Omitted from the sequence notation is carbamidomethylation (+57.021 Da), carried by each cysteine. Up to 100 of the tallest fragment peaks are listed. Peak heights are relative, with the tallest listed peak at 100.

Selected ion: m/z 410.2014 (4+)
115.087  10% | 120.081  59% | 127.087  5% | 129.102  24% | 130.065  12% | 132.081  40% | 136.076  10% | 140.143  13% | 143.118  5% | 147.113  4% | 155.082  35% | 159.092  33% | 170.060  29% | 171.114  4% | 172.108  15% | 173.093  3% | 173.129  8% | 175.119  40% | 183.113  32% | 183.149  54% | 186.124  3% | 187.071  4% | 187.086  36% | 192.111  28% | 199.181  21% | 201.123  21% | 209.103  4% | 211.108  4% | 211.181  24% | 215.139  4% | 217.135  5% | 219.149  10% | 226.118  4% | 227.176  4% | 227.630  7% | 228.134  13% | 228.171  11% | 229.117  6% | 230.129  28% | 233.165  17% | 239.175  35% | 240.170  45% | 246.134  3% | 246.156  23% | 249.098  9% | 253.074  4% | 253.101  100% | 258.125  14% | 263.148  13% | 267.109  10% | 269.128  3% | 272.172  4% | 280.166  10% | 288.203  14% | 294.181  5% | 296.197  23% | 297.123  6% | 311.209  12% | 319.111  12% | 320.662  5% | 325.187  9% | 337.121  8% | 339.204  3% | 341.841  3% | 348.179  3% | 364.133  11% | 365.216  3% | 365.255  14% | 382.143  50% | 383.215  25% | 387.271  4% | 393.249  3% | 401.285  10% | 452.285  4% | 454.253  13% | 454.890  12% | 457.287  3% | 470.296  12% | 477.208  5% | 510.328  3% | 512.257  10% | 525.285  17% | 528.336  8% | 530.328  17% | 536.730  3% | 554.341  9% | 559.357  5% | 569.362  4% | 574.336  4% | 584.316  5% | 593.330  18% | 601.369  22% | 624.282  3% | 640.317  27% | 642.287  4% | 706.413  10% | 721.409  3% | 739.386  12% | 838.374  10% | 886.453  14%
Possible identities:
1. AWEVEHFVDAAHAR [near certain, 99%]
PTMs: none
Matched intensity: 26%
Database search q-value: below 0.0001
Protein's organism: Myxococcus xanthus
Peak identities: y1+ (175.119); y2+ (246.156); y3+ (383.215); y3++ (192.111); y4+ (454.253); y4++ (227.630); y5+ (525.285); y5++ (263.148); y6+ (640.317); y6++ (320.662); y7+ (739.386); y8+ (886.453); y9++ (512.257); y9+++ (341.841); b2+ (258.125); a2+ (230.129); imm. F (120.081); imm. W (159.092)

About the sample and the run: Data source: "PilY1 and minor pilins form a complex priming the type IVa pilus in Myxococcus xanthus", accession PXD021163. The sample comes from Myxococcus xanthus DK 1622. Conditions of this sample: strain: DK1622 derivative. The peptides come from proteins digested with trypsin. Mass spectrometer used: Q Exactive.